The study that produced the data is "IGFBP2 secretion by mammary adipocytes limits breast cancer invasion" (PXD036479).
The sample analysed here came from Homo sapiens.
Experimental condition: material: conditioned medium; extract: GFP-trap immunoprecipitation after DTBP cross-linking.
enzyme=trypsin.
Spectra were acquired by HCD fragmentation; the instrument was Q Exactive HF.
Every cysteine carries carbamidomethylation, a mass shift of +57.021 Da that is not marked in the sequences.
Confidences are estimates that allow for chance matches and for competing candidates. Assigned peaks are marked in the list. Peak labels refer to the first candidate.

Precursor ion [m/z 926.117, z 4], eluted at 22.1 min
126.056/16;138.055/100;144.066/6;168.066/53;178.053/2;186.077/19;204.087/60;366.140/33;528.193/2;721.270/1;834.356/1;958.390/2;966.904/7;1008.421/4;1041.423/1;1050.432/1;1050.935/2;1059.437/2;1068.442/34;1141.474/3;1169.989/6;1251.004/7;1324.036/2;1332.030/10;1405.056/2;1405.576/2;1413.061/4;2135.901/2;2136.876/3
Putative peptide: unknown
Observed mass: 3700.439 Da